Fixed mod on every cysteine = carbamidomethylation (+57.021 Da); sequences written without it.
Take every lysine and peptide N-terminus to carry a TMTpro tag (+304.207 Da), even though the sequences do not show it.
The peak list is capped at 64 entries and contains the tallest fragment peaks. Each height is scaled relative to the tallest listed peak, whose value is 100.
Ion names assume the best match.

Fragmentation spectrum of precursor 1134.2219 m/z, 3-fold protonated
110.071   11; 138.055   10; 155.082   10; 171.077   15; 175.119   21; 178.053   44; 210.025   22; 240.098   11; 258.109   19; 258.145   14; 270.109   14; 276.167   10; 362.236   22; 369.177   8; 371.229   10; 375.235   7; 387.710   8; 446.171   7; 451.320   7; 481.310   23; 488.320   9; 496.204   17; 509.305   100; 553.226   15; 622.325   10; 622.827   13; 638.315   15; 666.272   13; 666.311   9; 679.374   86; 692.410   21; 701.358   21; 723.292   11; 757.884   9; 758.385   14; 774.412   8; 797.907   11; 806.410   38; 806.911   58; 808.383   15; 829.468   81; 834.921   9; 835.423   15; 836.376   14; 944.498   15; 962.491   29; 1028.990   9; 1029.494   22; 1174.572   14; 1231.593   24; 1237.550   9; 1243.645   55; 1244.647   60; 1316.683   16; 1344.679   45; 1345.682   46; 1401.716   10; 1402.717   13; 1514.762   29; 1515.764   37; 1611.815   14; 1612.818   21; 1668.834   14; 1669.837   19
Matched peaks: 175.12 y1 +R; 276.17 y2 +T; 375.24 y3 +V; 488.32 y4 +L; 692.41 y6 +GF; 829.47 y7 +H; 944.50 y8 +D; 1243.65 y11 +P[+15.9949]SV; 622.33 y11^2; 1401.72 y13 +GT; 701.36 y13^2; 757.88 y14^2 +P[+15.9949]; 1611.82 y15 +P; 806.41 y15^2; 1668.83 y16 +G; 834.92 y16^2; 1028.99 y20^2; 362.24 b1 +G; 509.31 b2 +F; 679.37 b4 +P[+15.9949]G; 962.49 b7 +P[+15.9949]P[+15.9949]G; 1174.57 b9 +PD; 1231.59 b10 +G; 1344.68 b11 +L; 774.41 b5-H2O; 481.31 a2; 1316.68 a11; 155.08 int(GP); 171.08 int(P[+15.9949]G); 240.10 int(P[+15.9949]GS-H2O); 258.11 int(P[+15.9949]GS); 270.11 int(GPD); 369.18 int(PP[+15.9949]GT); 446.17 int(P[+15.9949]GSMG); 496.20 int(P[+15.9949]P[+15.9949]GPD); 553.23 int(P[+15.9949]P[+15.9949]GPDG); 110.07 immonium H; 622.83 y11^2 M+1; 758.39 y14^2 M+1; 806.91 y15^2 M+1; 835.42 y16^2 M+1; 1029.49 y20^2 M+1; 1244.65 y11 M+1; 1345.68 b11 M+1; 1402.72 y13 M+1; 1612.82 y15 M+1; 1669.84 y16 M+1
Peptide call: GFP[+15.9949]GP[+15.9949]P[+15.9949]GPDGLP[+15.9949]GSMGPP[+15.9949]GTP[+15.9949]SVDHGFLVTR [low, 55%]; alternatively GFP[+15.9949]GP[+15.9949]P[+15.9949]GPDGLPGSM[+15.9949]GPP[+15.9949]GTP[+15.9949]SVDHGFLVTR [very low, 15%]
The fragments leave the site open.
Precursor neutral mass: 3399.644 Da

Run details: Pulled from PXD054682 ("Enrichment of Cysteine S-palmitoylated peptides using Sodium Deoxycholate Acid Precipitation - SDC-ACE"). Organisms in this study: Acyrthosiphon pisum and Mus musculus. The sample: material: tissue membrane protein fraction (pooled TMT mix of six tissues); tmt channels: kidney, heart, brain, liver, brown adipose tissue, white adipose tissue (2 replicates each), tissue mixture; extract: SDC-ACE enriched de-palmitoylated peptides; method: TMTpro labelling, high pH RP fractionation, Orbitrap Exploris 480, HCD; fraction: high pH fraction 04. The protease here was trypsin. The fragments were produced by HCD.